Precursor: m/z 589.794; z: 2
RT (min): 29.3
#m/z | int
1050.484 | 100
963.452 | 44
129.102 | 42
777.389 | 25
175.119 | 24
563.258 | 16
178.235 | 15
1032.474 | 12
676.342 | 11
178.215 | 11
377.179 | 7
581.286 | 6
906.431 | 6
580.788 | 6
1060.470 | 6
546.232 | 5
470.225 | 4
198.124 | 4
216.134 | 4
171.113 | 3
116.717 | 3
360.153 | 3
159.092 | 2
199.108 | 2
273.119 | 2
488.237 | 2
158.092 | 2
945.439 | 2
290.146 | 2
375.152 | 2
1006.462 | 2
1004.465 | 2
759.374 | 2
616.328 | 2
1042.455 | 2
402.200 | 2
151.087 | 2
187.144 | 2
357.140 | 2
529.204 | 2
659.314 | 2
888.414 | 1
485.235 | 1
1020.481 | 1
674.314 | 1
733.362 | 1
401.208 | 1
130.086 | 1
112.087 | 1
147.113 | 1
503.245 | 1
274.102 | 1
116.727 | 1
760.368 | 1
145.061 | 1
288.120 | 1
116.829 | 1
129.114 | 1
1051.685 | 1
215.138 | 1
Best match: KSGETLWSDR (firm, 99%)
Modifications: none | Molecular formula: C50H79N15O18 | Matched intensity: 75% | Backbone bonds with an ion: 9 of 9 | Neutral mass: 1177.573 Da
Interpreted peaks: 112.087 is imm R-NH3 | 129.114 is imm R | 145.061 is internal SG | 158.092 is y1-NH3 | 159.092 is imm W | 175.119 is y1 | 187.144 is internal TL-CO | 198.124 is b2-H2O | 199.108 is b2-NH3 | 215.138 is internal TL | 216.134 is b2 | 273.119 is y2-NH3 | 274.102 is internal SGE | 288.120 is internal GET | 290.146 is y2 | 360.153 is y3-NH3 | 375.152 is internal SGET | 377.179 is y3 | 402.200 is b4 | 485.235 is b5-H2O | 503.245 is b5 | 546.232 is y4-NH3 | 563.258 is y4 | 580.788 is precursor-H2O++ | 581.286 is precursor-NH3++ | 616.328 is b6 | 659.314 is y5-NH3 | 676.342 is y5 | 759.374 is y6-H2O | 760.368 is y6-NH3 | 777.389 is y6 | 888.414 is y7-H2O | 906.431 is y7 | 945.439 is y8-H2O | 963.452 is y8 | 1004.465 is b9 | 1032.474 is y9-H2O | 1050.484 is y9

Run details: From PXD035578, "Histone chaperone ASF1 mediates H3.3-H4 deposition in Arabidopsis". Source species: Arabidopsis thaliana. Experimental condition: strain: Col-0; method: IP-MS, 140 min gradient, Orbitrap. Proteolytic enzyme: trypsin. Fragmentation by HCD.